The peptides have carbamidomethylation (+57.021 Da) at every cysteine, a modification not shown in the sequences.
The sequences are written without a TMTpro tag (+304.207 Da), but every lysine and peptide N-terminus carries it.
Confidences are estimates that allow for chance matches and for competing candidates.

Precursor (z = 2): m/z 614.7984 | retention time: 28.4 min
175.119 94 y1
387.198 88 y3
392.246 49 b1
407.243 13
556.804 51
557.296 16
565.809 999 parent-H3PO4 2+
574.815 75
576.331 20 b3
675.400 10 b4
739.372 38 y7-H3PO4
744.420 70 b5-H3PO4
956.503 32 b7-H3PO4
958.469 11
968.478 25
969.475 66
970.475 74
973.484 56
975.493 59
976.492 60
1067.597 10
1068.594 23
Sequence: SPSVS[Phospho]PDR - high, 99%
PTMs: phosphorylation on S5; Calculated mass: 1227.5821 Da; Mass error: +0.1 ppm; Bond coverage: 5 of 7; Protein: Protein bassoon (BSN, Q9UPA5); Protein positions: 141-148; Species: Homo sapiens; Order taken from the database: P2-S3, P6-D7

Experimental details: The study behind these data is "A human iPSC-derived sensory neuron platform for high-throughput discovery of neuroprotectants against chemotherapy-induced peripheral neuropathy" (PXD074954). Sample: Homo sapiens. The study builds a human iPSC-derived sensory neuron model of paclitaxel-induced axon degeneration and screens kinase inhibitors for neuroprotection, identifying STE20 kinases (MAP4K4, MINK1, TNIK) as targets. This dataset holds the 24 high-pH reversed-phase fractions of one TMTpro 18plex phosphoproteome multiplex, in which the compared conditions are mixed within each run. Protease: trypsin. For these measurements the instrument was Orbitrap Ascend and fragmentation was done by HCD.